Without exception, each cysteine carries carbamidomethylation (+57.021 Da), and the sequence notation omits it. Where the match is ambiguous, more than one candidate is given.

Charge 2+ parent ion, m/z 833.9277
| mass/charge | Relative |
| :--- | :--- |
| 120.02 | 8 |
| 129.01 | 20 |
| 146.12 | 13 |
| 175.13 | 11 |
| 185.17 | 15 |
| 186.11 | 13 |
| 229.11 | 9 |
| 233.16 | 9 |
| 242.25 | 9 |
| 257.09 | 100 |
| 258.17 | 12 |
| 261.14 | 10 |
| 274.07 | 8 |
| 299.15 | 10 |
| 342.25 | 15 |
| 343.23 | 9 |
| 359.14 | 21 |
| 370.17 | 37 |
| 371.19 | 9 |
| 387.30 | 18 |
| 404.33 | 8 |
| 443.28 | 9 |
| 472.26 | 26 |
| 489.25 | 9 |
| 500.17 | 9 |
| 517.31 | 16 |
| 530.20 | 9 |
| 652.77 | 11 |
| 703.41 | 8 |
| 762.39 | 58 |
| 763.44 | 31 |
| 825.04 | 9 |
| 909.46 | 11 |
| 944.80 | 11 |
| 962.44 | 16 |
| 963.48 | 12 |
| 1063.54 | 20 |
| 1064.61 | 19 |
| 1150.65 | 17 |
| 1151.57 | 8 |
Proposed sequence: AGQLFSTEAPYDIVR
Assignment confidence: very strong
Modifications: none
Precursor mass error: +2.8 ppm
Matched intensity: 65%
Bonds covered: 10 of 14
Protein: UDP-N-acetylglucosamine 1-carboxyvinyltransferase (murA, A0A7Y7QUU0)
Neutral mass: 1665.841 Da
Stretches of unproven order: A1-G2, E8-A9, P10-D12
Fragment annotation: 120.02 imm(F), 129.01 b2+, 175.13 y1+, 229.11 a3+, 257.09 b3+, 274.07 y2+, 342.25 a4+, 370.17 b4+, 371.19 b4+ 13C, 387.30 y3+, 489.25 a5+, 500.17 b5-NH3+, 517.31 b5+, 762.39 y6+, 763.44 y6+ 13C, 825.04 precursor-H2O++, 962.44 y8+, 963.48 y8+ 13C, 1063.54 y9+, 1150.65 y10+, 1151.57 y10+ 13C

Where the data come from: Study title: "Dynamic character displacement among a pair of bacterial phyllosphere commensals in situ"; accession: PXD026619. The study's record names Rhizobium sp. Leaf68 and Sphingomonas sp. Leaf257. The protein sample was treated with trypsin for digestion. Spectra were recorded on Orbitrap Fusion using HCD fragmentation. Fragments were measured at unit resolution, so match them within 0.5 m/z.